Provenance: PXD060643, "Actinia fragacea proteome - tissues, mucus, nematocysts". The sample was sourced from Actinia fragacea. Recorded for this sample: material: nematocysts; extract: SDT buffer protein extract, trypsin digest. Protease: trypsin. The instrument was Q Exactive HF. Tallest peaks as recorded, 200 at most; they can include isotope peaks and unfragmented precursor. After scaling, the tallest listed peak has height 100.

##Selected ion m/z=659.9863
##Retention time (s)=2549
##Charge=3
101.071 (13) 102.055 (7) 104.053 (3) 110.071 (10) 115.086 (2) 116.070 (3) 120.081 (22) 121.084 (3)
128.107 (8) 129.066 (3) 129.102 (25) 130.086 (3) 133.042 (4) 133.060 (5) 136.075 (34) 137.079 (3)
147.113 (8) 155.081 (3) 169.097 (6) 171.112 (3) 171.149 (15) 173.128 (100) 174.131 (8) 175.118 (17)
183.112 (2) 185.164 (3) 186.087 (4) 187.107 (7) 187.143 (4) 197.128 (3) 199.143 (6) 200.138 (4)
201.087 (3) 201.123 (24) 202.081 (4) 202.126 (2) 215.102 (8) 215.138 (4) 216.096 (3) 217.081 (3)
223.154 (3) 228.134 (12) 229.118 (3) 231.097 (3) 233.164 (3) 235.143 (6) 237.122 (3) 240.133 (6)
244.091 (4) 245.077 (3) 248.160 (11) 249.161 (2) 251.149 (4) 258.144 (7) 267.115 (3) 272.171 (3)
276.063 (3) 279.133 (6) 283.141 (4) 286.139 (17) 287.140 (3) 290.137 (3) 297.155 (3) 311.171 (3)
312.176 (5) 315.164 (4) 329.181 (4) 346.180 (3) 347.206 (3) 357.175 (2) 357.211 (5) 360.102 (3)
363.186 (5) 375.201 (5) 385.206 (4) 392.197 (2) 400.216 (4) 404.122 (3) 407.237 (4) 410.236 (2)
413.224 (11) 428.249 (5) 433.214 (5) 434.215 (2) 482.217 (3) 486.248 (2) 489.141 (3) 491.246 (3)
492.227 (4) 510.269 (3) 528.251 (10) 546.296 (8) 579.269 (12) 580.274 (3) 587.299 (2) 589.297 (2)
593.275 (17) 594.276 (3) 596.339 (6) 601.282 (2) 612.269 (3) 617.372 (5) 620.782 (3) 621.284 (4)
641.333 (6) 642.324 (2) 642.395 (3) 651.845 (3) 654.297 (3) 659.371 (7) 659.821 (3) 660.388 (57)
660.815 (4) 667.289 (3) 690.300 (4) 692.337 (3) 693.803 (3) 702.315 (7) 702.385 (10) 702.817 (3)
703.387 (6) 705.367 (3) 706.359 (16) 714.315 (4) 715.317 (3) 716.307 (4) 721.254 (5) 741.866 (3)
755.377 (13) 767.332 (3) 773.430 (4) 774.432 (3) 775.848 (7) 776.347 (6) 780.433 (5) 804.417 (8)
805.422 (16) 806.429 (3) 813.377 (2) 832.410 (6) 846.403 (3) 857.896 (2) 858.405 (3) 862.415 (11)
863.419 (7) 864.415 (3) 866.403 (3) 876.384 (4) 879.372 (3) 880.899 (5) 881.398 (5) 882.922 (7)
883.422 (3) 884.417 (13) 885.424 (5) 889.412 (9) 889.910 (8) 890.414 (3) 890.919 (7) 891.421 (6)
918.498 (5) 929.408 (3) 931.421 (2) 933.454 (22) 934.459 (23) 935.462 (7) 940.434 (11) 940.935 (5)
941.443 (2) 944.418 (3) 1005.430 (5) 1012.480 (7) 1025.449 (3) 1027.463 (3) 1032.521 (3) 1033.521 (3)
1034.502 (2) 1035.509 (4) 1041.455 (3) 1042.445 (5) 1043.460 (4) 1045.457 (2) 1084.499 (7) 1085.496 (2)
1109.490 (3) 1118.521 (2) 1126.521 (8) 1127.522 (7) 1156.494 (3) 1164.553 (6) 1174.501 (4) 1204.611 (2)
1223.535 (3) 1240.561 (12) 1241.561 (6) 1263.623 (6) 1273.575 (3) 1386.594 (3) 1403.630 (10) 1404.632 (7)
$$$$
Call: TVGGLFYNNQENLDTHR 0.99
PTMs: none | Mass error: +1.5 ppm | Intensity explained: 41% | Source protein: Myosin-3-like (LOC116298278, A0A6P8I4X8) | Residues: 58-74 | Residues whose order the peaks leave open: T1-V2
Labelled peaks: 101.071 = imm. Q; 102.055 = imm. E; 110.071 = imm. H; 120.081 = imm. F; 121.084 = imm. F isotope; 136.075 = imm. Y; 137.079 = imm. Y isotope; 171.112 = internal GL; 173.128 = a2; 174.131 = a2 isotope; 175.118 = y1; 183.112 = b2-H2O; 200.138 = internal NL-CO; 201.123 = b2; 202.126 = b2 isotope; 216.096 = internal EN-CO; 217.081 = internal DT; 228.134 = internal NL; 229.118 = internal LD; 240.133 = b3-H2O; 244.091 = internal EN; 258.144 = b3; 297.155 = b4-H2O; 312.176 = y2; 315.164 = b4; 357.175 = internal ENL; 375.201 = internal GGLF; 410.236 = b5-H2O; 413.224 = y3; 428.249 = b5; 528.251 = y4; 593.275 = y15 3+; 612.269 = y10-NH3 2+; 620.782 = y10 2+; 641.333 = y5; 693.803 = y11-NH3 2+; 702.315 = y11 2+; 702.817 = y11 2+ isotope; 755.377 = y6; 767.332 = y12-NH3 2+; 775.848 = y12 2+; 776.347 = y12 2+ isotope; 866.403 = y7-H2O; 880.899 = y15-NH3 2+; 881.398 = y15-NH3 2+ isotope; 884.417 = y7; 885.424 = y7 isotope; 889.412 = y15 2+; 889.910 = y15 2+ isotope; 890.414 = y15 2+ 2nd isotope; 1012.480 = y8; 1109.490 = y9-NH3; 1126.521 = y9; 1127.522 = y9 isotope; 1223.535 = y10-NH3; 1240.561 = y10; 1241.561 = y10 isotope; 1386.594 = y11-NH3; 1403.630 = y11; 1404.632 = y11 isotope
Likely also present: NSLESYAYNMK (2+), giving 147.113 = y1; 202.081 = b2; 392.197 = y3; 876.384 = y7; 1005.430 = y8; 1042.445 = b9; 1118.521 = y9